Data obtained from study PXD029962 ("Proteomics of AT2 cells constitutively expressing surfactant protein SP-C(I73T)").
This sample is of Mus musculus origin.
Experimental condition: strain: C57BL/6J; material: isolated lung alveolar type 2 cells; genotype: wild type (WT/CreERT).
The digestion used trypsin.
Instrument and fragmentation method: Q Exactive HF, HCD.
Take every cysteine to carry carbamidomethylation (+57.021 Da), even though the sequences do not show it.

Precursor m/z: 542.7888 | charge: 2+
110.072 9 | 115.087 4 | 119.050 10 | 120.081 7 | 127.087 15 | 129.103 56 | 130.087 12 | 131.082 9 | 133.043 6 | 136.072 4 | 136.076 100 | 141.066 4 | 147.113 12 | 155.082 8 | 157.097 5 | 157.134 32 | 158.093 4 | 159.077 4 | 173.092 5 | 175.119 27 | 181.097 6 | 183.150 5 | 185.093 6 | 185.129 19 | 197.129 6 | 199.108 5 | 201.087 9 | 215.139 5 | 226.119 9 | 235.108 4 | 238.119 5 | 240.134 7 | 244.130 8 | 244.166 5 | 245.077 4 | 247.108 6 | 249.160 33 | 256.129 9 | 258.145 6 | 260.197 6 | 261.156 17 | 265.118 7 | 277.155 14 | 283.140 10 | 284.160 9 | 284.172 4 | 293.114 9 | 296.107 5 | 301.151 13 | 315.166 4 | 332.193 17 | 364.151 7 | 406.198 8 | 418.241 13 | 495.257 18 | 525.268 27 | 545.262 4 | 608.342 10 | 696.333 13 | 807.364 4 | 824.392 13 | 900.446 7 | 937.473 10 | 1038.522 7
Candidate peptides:
  LAEYLYANK | 99%
Chemical formula: C51H77N11O15
Share of listed intensity explained: 44%
Cleavages seen: 6 of 8
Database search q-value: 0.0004
Organism: Mus musculus
Order not fixed by the main ion series: L1-A2, E3-Y4
Peaks accounted for:
110.072 9 ? | 115.087 4 ? | 119.050 10 ? | 120.081 7 ? | 127.087 15 ? | 129.103 56 y1-H2O | 130.087 12 y1-NH3 | 131.082 9 ? | 133.043 6 ? | 136.072 4 ? | 136.076 100 immonium Y | 141.066 4 ? | 147.113 12 y1 | 155.082 8 ? | 157.097 5 ? | 157.134 32 a2 | 158.093 4 ? | 159.077 4 ? | 173.092 5 ? | 175.119 27 ? | 181.097 6 ? | 183.150 5 ? | 185.093 6 ? | 185.129 19 b2 | 197.129 6 ? | 199.108 5 ? | 201.087 9 ? | 215.139 5 ? | 226.119 9 ? | 235.108 4 ? | 238.119 5 ? | 240.134 7 ? | 244.130 8 y2-NH3 | 244.166 5 ? | 245.077 4 ? | 247.108 6 ? | 249.160 33 ? | 256.129 9 ? | 258.145 6 ? | 260.197 6 ? | 261.156 17 y2 | 265.118 7 ? | 277.155 14 ? | 283.140 10 ? | 284.160 9 ? | 284.172 4 ? | 293.114 9 ? | 296.107 5 ? | 301.151 13 ? | 315.166 4 y3-NH3 | 332.193 17 y3 | 364.151 7 internal AEY | 406.198 8 internal EYL | 418.241 13 ? | 495.257 18 y4 | 525.268 27 ? | 545.262 4 ? | 608.342 10 y5 | 696.333 13 ? | 807.364 4 ? | 824.392 13 ? | 900.446 7 y7 | 937.473 10 ? | 1038.522 7 ?